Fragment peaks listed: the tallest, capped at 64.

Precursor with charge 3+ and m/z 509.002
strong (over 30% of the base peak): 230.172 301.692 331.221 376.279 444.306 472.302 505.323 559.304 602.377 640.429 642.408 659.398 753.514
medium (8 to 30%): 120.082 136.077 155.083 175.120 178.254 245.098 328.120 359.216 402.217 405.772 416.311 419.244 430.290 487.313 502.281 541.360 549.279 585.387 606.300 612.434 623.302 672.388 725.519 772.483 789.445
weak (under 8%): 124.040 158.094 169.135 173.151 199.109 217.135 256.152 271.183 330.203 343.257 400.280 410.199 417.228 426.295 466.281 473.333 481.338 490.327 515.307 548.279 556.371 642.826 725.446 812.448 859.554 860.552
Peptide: (tmt)-TIPVLLGPEK(tmt)
ID confidence: almost certain, 99%
Formula: C66[13C]8H127N13[15N]2O18 | Matched intensity: 54% | Backbone bonds with an ion: 9 of 9 | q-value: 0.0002 | Protein match: 1,4-dihydroxy-2-naphthoate octaprenyltransferase (menA, B8FT22) | Organism: Desulfitobacterium hafniense | Precursor neutral mass: 1523.984 Da | Residues whose order the peaks leave open: none
Labelled peaks:
| m/z | ion |
|---|---|
| 155.083 | internal GP |
| 230.172 | whole tag |
| 301.692 | y3++ |
| 330.203 | y4++ |
| 331.221 | b1 |
| 376.279 | y1 |
| 416.311 | a2 |
| 426.295 | b2-H2O |
| 444.306 | b2 |
| 487.313 | y2-H2O |
| 505.323 | y2 |
| 541.360 | b3 |
| 602.377 | y3 |
| 612.434 | a4 |
| 640.429 | b4 |
| 659.398 | y4 |
| 725.519 | a5 |
| 753.514 | b5 |
| 772.483 | y5 |
Probably co-isolated: (tmt)-ELLGM(ox)LGM(ox)PFR (3+), giving y1 175.120, y3 419.244, b2 472.302, b3 585.387, y5 623.302, b4 642.408, b5 789.445

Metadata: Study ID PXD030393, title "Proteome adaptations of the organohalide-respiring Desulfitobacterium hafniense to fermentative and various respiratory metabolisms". The analysed material came from Desulfitobacterium hafniense DCB-2. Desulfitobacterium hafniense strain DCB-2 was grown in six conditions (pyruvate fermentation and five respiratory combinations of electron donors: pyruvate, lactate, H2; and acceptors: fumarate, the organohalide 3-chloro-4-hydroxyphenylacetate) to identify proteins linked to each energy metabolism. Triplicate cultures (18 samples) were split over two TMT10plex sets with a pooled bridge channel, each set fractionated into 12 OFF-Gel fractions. Proteolysis was carried out with trypsin. Spectra were recorded on Orbitrap Fusion Lumos using HCD fragmentation.